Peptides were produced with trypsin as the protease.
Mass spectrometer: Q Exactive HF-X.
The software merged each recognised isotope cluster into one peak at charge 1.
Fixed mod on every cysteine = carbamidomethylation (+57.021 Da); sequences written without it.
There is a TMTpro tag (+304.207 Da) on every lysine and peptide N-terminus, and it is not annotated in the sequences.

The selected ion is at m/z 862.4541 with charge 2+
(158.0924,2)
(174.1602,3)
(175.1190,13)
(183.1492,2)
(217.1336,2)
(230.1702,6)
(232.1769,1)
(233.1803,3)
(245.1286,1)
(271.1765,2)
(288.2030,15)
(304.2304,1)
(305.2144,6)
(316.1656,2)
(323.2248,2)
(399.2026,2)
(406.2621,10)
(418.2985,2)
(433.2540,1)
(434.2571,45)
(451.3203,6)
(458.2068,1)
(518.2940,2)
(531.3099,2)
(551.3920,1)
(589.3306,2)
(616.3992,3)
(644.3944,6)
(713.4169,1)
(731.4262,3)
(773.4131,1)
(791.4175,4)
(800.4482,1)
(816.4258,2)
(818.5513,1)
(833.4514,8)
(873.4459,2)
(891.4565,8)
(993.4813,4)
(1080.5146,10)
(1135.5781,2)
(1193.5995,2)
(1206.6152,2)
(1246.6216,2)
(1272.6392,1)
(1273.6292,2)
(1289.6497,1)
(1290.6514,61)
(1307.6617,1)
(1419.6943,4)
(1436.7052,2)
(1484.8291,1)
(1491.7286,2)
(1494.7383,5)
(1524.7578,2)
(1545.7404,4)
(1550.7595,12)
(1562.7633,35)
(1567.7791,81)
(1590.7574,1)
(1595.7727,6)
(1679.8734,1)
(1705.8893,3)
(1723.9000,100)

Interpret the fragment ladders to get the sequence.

Precursor m/z = 862.4541, charge = 2+, neutral mass = 1722.894 Da.

With water plus a proton (19.018) as the starting point, the y ladder from the C-terminus reads:
y1 175.1190: +156.1012 = R
y2 288.2030: +113.0840 = L/I
y4 518.2940: +230.0910 = a gap consistent with E + T, or M + V
y5 589.3306: +71.0366 = A
y7 833.4514: +244.1208 = a gap consistent with F + P, or L/I + M
y8 993.4813: +160.0299 = C(+57.02)
y9 1080.5146: +87.0333 = S
y10 1193.5995: +113.0849 = L/I
y11 1290.6514: +97.0519 = P
What is left from the last y ion to MH+: 433.25 = E with the terminal +304.21

Here is the b series, read from the N-terminus and starting from a proton (1.007):
b1 434.2571: +433.2498 = E with the terminal +304.21
b2 531.3099: +97.0528 = P
b3 644.3944: +113.0845 = L/I
b4 731.4262: +87.0318 = S
b5 891.4565: +160.0303 = C(+57.02)
b7 1135.5781: +244.1216 = a gap consistent with F + P, or L/I + M
b8 1206.6152: +71.0371 = A
b9 1307.6617: +101.0465 = T
b10 1436.7052: +129.0435 = E
What is left from the last b ion to MH+ less water: 269.19 = a gap consistent with L/I + R

Putting the steps together: EPLSC[244.1216]ATELR. This is not a full sequence. Read L as L or I.

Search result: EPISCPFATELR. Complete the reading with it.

Gap 244.1216 -> PF (244.121)
Its calculated mass is 1722.894 Da, and the precursor gives 1722.894.

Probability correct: 99%
Peak labels: 158.0924: y1-NH3+, 175.1190: y1+, 217.1336: internal PF-CO, 245.1286: internal PF, 271.1765: y2-NH3+, 288.2030: y2+, 305.2144: intact tag, 316.1656: internal PFA, 406.2621: a1+, 434.2571: b1+, 458.2068: internal PISC, 518.2940: y4+, 531.3099: b2+, 589.3306: y5+, 616.3992: a3+, 644.3944: b3+, 713.4169: b4-H2O+, 731.4262: b4+, 816.4258: y7-NH3+, 833.4514: y7+, 873.4459: b5-H2O+, 891.4565: b5+, 993.4813: y8+, 1080.5146: y9+, 1135.5781: b7+, 1193.5995: y10+, 1206.6152: b8+, 1272.6392: y11-H2O+, 1273.6292: y11-NH3+, 1289.6497: b9-H2O+, 1290.6514: y11+, 1307.6617: b9+, 1436.7052: b10+, 1723.9000: precursor+